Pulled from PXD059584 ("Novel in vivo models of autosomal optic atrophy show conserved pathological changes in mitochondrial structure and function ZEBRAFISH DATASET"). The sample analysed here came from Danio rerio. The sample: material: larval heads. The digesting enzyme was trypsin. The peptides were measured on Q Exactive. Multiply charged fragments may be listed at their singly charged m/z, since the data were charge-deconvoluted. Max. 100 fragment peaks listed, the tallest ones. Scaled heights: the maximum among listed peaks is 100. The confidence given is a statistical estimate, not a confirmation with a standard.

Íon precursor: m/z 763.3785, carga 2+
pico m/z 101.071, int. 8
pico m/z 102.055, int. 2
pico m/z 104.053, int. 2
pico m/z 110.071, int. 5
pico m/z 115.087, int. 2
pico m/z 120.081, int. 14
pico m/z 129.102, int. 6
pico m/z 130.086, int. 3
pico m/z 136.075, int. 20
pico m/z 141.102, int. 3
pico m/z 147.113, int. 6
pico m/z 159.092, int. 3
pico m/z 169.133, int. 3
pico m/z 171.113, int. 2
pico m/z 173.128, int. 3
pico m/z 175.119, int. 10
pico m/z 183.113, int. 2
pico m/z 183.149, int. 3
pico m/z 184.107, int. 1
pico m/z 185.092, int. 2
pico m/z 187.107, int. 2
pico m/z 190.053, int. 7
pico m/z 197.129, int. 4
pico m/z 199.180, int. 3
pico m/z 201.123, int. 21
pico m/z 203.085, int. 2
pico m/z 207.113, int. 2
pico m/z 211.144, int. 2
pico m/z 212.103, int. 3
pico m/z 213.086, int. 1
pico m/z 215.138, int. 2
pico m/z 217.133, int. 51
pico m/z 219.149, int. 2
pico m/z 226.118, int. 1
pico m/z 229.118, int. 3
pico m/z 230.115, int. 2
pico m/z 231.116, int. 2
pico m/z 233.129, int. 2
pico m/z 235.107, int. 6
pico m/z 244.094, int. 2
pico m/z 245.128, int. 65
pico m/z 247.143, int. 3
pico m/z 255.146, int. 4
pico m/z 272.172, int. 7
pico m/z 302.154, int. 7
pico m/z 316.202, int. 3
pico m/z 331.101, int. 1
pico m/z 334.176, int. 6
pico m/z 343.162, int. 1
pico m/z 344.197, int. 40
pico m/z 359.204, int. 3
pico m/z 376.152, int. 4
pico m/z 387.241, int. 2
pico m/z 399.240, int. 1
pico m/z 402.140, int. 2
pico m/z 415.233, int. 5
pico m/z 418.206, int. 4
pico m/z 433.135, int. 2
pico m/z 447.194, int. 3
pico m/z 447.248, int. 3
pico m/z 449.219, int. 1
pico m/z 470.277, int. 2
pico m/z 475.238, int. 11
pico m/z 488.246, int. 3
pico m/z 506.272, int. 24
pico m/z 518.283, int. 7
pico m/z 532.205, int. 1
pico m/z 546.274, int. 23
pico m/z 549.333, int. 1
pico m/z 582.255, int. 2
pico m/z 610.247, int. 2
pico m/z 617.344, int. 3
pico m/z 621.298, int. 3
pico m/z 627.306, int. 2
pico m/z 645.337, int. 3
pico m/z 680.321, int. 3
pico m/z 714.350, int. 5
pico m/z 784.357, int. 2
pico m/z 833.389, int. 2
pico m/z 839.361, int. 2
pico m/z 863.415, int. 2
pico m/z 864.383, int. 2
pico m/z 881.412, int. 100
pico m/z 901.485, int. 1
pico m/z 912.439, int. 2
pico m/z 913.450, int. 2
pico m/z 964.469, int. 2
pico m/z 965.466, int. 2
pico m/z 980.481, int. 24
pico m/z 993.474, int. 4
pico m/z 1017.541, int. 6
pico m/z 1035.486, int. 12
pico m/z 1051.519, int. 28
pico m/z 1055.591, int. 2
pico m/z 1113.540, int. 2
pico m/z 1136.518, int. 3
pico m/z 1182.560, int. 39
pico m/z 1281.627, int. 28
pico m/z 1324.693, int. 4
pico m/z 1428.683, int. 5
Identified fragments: 175.119 -> y1 +R | 272.172 -> y2 +P | 506.272 -> y4 +AY | 621.298 -> y5 +D | 784.357 -> y6 +Y | 881.412 -> y7 +P | 980.481 -> y8 +V | 1051.519 -> y9 +A | 1182.560 -> y10 +M | 1281.627 -> y11 +V | 1428.683 -> y12 +F | 245.128 -> b2 +PF | 344.197 -> b3 +V | 475.238 -> b4 +M | 546.274 -> b5 +A | 645.337 -> b6 +V | 255.146 -> y2-NH3 | 418.206 -> y3-NH3 | 864.383 -> y7-NH3 | 217.133 -> a2 | 316.202 -> a3 | 518.283 -> a5 | 617.344 -> a6 | 169.133 -> int. VP-CO | 171.113 -> int. AV | 197.129 -> int. VP | 203.085 -> int. MA | 207.113 -> int. AY-CO | 219.149 -> int. FV-CO | 231.116 -> int. VM | 235.107 -> int. AY | 247.143 -> int. FV | 302.154 -> int. VMA | 376.152 -> int. PYD | 449.219 -> int. FVMA | 610.247 -> int. PYDAY | 104.053 -> immonium M | 120.081 -> immonium F | 136.075 -> immonium Y
Proposed peptide: PFVMAVPYDAYPR (99%)
Modifications: none
Molecular formula: C73H104N16O18S
Bond coverage: 11 of 12
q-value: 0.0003
Organism: Danio rerio
Observed mass: 1524.742 Da